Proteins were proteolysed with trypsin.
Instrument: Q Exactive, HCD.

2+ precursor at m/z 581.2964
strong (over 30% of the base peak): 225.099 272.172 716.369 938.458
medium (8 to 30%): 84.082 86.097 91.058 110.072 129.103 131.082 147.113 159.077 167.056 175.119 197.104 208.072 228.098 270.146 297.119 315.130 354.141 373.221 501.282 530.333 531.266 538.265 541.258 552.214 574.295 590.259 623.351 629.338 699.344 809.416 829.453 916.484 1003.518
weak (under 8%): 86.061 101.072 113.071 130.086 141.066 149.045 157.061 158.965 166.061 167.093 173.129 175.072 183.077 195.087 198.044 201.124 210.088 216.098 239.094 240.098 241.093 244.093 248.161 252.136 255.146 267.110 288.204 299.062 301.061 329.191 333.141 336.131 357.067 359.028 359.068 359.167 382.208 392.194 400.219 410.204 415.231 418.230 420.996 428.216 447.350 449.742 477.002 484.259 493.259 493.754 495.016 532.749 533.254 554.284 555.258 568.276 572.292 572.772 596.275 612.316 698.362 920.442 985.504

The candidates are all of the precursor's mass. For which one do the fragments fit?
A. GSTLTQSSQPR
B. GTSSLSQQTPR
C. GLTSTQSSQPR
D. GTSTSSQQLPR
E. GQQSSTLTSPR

GTSSLSQQTPR (B). Matching the b and y ions to the spectrum gives 4 for A, 13 for B, 3 for C, 5 for D and 2 for E.

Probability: 99%
What each peak is: 86.097 -> immonium L/I | 101.072 -> immonium Q | 131.082 -> a2 | 141.066 -> b2-H2O | 157.061 -> internal-SS-H2O | 159.077 -> b2 | 173.129 -> internal-SL-CO | 175.072 -> internal-SS | 175.119 -> y1 | 201.124 -> internal-SL | 216.098 -> internal-SQ | 228.098 -> b3-H2O | 255.146 -> y2-NH3 | 272.172 -> y2 | 315.130 -> b4-H2O | 333.141 -> b4 | 373.221 -> y3 | 415.231 -> y7^2 | 428.216 -> b5-H2O | 449.742 -> y8-H2O^2 | 493.259 -> y9-H2O^2 | 493.754 -> y9-NH3^2 | 501.282 -> y4 | 533.254 -> b6 | 572.292 -> p-H2O^2 | 612.316 -> y5-NH3 | 629.338 -> y5 | 698.362 -> y6-H2O | 699.344 -> y6-NH3 | 716.369 -> y6 | 829.453 -> y7 | 916.484 -> y8 | 985.504 -> y9-H2O | 1003.518 -> y9
Looks chimeric with: SHEGETAYIR [z=2] - 225.099 -> b2 | 288.204 -> y2 | 354.141 -> b3 | 623.351 -> y5 | 809.416 -> y7 | 938.458 -> y8